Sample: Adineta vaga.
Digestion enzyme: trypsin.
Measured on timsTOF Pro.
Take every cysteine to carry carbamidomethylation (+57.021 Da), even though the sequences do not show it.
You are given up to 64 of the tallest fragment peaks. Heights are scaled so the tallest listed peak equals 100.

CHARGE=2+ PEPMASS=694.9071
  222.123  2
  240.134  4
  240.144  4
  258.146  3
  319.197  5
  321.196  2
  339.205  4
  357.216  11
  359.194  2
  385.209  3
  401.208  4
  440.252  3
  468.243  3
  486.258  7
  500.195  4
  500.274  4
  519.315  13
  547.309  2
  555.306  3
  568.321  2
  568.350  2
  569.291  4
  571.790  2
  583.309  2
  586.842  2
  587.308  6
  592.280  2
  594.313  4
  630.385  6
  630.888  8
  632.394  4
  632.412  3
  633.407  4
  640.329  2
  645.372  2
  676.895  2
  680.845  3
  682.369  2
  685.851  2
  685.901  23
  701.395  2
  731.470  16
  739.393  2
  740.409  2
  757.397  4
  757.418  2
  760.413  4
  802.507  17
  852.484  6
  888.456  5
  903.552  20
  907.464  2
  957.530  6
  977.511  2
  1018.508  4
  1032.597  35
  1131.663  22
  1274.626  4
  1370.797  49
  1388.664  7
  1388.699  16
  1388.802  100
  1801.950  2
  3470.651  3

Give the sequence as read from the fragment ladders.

The precursor at m/z 694.9071, charge 2+, has a neutral mass of 1387.800 Da.

y ions: C-terminus first, starting mass water plus a proton (19.018):
y? 319.197: +300.179 = an unassigned stretch
y? 519.315: +200.118 = a gap that fits L/I + S, or T + V (order open)
y? 632.394: +113.079 = L/I
y? 731.470: +99.076 = V
y? 802.507: +71.037 = A
y? 903.552: +101.045 = T
y? 1032.597: +129.045 = E
y? 1131.663: +99.066 = V
Final y -> MH+: 257.14 = a gap that fits E + K, or R + T (order open)

b series from the N-terminal end, starting value H+ (1.007):
b2 258.146: +257.139 = a gap that fits E + K, or R + T (order open)
b3 357.216: +99.070 = V
b4 486.258: +129.042 = E
b5 587.308: +101.050 = T
b7 757.418: +170.110 = a gap that fits A + V, or G + L/I (order open)
b9 957.530: +200.112 = a gap that fits L/I + S, or T + V (order open)

Joining the ladders at b 957.530 and y 519.315: 87.03 = S
Joining the ladders at b 957.530 and y 319.197: 113.09 = L/I

Reading, N- to C-terminus: (257.139 Da)VETAVLSL(300.179 Da) (unresolved stretches are given as masses). Leu and Ile weigh the same, so both are written L.

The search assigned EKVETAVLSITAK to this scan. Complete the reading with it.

- EK: calculated 257.138, observed 257.139
- TAK: calculated 300.180, observed 300.179
Peptide mass: 1387.792 Da (calculated).

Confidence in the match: 0.99
Fragment matches: {"b2-H2O": 240.134, "b2": 258.146, "y3": 319.197, "b3-H2O": 339.205, "b3": 357.216, "b4-H2O": 468.243, "b4": 486.258, "y5": 519.315, "b5-H2O": 569.291, "b5": 587.308, "y12^2": 630.385, "y12^2+i": 630.888, "y6": 632.394, "b6-H2O": 640.329, "parent-H2O^2": 685.901, "y7": 731.470, "b7-H2O": 739.393, "b7": 757.418, "y8": 802.507, "b8-H2O": 852.484, "y9": 903.552, "b9": 957.530, "y10": 1032.597, "y11": 1131.663, "parent": 1388.802}